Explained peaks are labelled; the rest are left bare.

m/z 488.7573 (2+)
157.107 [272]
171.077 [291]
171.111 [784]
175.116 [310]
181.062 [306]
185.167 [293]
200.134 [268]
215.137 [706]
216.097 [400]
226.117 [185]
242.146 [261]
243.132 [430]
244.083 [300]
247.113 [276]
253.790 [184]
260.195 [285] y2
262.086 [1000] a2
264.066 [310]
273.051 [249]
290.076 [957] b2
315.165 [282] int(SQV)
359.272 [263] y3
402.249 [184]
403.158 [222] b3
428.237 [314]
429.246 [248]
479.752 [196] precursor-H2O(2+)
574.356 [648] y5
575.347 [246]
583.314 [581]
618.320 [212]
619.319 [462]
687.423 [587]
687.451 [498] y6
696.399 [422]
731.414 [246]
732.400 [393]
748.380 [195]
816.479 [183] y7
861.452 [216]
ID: C[Carbamidomethyl]ELSQVLK - 95%
Modifications: carbamidomethylation on C1
Chemical formula: C41H73N11O14S
Calculated monoisotopic mass: 975.5059 Da
Mass error: -6.0 ppm
Intensity explained: 31%
Neutral mass: 975.500 Da

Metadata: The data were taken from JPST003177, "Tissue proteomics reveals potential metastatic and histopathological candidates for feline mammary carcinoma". Proteolytic enzyme: trypsin.